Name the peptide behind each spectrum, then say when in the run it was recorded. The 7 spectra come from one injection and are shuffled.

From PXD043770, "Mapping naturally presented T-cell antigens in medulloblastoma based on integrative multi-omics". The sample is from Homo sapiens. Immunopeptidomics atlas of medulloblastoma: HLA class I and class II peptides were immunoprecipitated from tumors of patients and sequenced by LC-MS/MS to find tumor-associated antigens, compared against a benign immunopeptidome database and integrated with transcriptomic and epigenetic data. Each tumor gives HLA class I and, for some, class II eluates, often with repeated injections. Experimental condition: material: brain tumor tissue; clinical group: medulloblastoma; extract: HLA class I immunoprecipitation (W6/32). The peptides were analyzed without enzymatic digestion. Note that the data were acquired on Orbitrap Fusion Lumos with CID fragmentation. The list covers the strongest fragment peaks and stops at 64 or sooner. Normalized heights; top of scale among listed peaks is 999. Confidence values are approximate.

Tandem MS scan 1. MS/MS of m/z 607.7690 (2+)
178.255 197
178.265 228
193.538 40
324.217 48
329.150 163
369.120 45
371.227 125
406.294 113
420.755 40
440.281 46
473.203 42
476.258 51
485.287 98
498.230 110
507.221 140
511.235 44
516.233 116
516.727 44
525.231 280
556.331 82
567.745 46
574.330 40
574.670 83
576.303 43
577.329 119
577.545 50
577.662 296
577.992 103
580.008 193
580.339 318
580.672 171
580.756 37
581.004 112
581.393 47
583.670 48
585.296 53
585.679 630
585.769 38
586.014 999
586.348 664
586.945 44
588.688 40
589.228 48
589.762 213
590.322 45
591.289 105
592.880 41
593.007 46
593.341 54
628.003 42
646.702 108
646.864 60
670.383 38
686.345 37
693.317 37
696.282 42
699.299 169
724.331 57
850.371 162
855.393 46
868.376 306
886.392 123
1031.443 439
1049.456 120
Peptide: EETRPEGSYF
Confidence in the match: high, 99%
Interpreted peaks: 329.15 = y2; 473.20 = y4; 498.23 = b4-H2O; 525.23 = b9(2+); 699.30 = y6; 724.33 = b6-H2O; 855.39 = y7; 868.38 = b8-H2O; 886.39 = b8; 1031.44 = b9-H2O; 1049.46 = b9
RT (min): 43.2

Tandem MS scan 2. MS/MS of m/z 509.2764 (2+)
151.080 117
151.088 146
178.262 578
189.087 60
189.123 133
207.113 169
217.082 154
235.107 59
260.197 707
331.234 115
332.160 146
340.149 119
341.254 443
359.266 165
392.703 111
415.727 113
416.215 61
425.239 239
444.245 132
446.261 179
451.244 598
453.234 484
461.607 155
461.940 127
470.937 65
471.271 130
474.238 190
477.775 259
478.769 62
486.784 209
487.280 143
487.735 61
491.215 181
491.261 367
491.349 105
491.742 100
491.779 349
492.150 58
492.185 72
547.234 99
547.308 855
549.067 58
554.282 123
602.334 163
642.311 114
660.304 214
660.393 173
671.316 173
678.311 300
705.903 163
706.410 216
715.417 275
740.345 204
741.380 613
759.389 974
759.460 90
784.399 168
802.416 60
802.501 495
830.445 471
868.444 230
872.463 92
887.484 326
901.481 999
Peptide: EEVITDAKL
Confidence in the match: high, 99%
Interpreted peaks: 260.20 = y2; 331.23 = y3; 340.15 = b3-H2O; 416.22 = int. TDAK; 446.26 = y4; 453.23 = b4-H2O; 547.31 = y5; 554.28 = b5-H2O; 660.39 = y6; 740.35 = b7-H2O; 759.46 = y7; 868.44 = b8-H2O
Likely co-fragmented peptide: KLVNM[Oxidation]LDAV (2+), giving 189.12 = y2; 341.25 = b3; 602.33 = b5; 678.31 = y6; 715.42 = b6; 830.45 = b7; 901.48 = b8
RT (min): 47.8

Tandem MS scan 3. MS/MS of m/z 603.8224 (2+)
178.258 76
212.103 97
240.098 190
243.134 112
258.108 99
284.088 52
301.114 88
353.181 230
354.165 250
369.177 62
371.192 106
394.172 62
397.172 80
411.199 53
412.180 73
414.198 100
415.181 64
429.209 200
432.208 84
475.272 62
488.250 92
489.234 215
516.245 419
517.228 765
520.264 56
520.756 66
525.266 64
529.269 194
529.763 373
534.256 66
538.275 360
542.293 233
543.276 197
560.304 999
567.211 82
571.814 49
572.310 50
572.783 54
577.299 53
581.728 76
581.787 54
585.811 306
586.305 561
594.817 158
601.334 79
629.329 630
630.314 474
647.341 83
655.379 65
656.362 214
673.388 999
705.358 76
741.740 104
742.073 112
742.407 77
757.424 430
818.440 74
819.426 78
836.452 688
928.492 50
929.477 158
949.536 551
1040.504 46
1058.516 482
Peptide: QELYLKGNEL
Confidence in the match: high, 99%
Interpreted peaks: 240.10 = b2-H2O; 243.13 = y2-H2O; 258.11 = b2; 301.11 = int. GNE; 353.18 = b3-H2O; 354.17 = b3-NH3; 371.19 = b3; 414.20 = y4-H2O; 415.18 = y4-NH3; 429.21 = int. KGNE; 432.21 = y4; 475.27 = y8(2+); 516.25 = b4-H2O; 517.23 = b4-NH3; 529.27 = b9-H2O(2+); 529.76 = b9-NH3(2+); 534.26 = b4; 538.28 = b9(2+); 542.29 = y5-H2O; 543.28 = y5-NH3; 560.30 = y5; 594.82 = p-H2O(2+); 629.33 = b5-H2O; 630.31 = b5-NH3; 647.34 = b5; 655.38 = y6-H2O; 656.36 = y6-NH3; 673.39 = y6; 757.42 = b6-H2O; 818.44 = y7-H2O; 819.43 = y7-NH3; 836.45 = y7; 928.49 = b8-H2O; 929.48 = b8-NH3; 949.54 = y8; 1058.52 = b9-NH3
RT (min): 53.4

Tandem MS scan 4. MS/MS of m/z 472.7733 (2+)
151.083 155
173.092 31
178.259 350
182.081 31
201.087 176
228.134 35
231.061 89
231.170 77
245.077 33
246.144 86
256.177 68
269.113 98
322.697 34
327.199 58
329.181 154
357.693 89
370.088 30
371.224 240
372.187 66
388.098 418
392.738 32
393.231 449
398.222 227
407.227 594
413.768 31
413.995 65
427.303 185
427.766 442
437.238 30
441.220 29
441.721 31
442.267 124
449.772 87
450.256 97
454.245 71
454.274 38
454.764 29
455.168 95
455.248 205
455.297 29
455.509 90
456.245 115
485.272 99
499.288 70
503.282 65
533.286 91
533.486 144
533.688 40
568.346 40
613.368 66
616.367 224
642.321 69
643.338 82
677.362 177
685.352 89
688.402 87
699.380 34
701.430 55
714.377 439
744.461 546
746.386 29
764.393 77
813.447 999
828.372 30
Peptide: AEKLGGSAVI
Confidence in the match: high, 99%
Interpreted peaks: 173.09 = a2; 201.09 = b2; 228.13 = int. LGG; 231.17 = y2; 329.18 = b3; 357.69 = b8(2+); 398.22 = b9-H2O(2+); 407.23 = b9(2+); 442.27 = b4; 485.27 = y6-H2O; 499.29 = b5; 503.28 = y6; 616.37 = y7; 643.34 = b7; 714.38 = b8; 744.46 = y8; 813.45 = b9
RT (min): 41.5

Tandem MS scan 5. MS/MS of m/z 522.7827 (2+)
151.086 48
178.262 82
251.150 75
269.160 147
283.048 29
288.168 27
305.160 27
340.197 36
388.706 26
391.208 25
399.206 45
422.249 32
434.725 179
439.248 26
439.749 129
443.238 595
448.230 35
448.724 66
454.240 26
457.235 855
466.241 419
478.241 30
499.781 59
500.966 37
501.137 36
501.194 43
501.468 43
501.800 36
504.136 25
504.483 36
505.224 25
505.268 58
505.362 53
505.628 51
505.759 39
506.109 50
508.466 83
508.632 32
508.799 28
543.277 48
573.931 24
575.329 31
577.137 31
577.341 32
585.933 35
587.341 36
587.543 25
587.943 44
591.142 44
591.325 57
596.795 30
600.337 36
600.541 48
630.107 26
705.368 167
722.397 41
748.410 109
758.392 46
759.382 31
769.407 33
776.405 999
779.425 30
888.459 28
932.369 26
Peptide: RYASINAHL
Confidence in the match: high, 99%
Interpreted peaks: 251.15 = y2-H2O; 269.16 = y2; 340.20 = y3; 388.71 = b7(2+); 391.21 = b3; 448.23 = b8-H2O(2+); 448.72 = b8-NH3(2+); 454.24 = y4; 457.24 = b8(2+); 478.24 = b4; 591.33 = b5; 705.37 = b6; 748.41 = a7; 758.39 = b7-H2O; 759.38 = b7-NH3; 776.41 = b7; 888.46 = y8
RT (min): 37.6

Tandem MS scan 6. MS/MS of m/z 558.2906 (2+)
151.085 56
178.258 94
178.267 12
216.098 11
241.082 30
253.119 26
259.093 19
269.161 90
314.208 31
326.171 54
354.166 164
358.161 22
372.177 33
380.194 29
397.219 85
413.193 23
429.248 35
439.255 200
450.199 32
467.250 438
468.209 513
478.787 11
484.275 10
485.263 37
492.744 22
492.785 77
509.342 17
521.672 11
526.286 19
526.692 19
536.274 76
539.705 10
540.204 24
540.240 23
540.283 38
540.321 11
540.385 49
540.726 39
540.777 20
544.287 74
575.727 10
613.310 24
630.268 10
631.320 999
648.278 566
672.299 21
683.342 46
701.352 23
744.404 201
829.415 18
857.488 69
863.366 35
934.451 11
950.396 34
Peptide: EEIISFQHL
Confidence in the match: high, 99%
Interpreted peaks: 241.08 = b2-H2O; 259.09 = b2; 269.16 = y2; 314.21 = int. IIS; 354.17 = b3-H2O; 372.18 = b3; 380.19 = y3-NH3; 397.22 = y3; 413.19 = int. FQH; 429.25 = y7(2+); 467.25 = b4-H2O; 485.26 = b4; 492.74 = b8(2+); 544.29 = y4; 613.31 = y5-H2O; 631.32 = y5; 701.35 = b6-H2O; 744.40 = y6; 829.42 = b7-H2O; 857.49 = y7
Likely co-fragmented peptide: WEQGFSQSF (2+), giving 253.12 = y2; 468.21 = y4; 648.28 = b5; 672.30 = y6; 863.37 = b7; 950.40 = b8
RT (min): 66.7

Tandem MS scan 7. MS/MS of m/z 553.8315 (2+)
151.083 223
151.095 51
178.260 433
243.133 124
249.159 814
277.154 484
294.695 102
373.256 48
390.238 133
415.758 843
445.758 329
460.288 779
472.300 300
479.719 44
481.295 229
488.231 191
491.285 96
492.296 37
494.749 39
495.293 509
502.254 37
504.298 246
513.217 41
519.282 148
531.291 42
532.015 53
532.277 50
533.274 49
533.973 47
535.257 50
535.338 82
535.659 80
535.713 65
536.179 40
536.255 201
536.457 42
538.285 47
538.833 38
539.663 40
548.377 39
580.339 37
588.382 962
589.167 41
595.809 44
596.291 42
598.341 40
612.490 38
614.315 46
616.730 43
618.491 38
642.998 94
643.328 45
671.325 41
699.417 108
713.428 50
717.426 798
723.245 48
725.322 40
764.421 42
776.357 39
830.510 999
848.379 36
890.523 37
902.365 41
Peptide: YLLEKSRVV
Confidence in the match: fairly high, 85%
Lower-ranked matches: YLIEKSRVV (very low, 15%)
The I/L forms fit the peaks equally well.
Interpreted peaks, assuming the first: 243.13 = int. LE; 249.16 = a2; 277.15 = b2; 294.70 = y5(2+); 373.26 = y3; 390.24 = b3; 415.76 = y7(2+); 445.76 = b7(2+); 460.29 = y4; 472.30 = y8(2+); 491.29 = a4; 495.29 = b8(2+); 519.28 = b4; 588.38 = y5; 699.42 = y6-H2O; 717.43 = y6; 830.51 = y7
RT (min): 41.2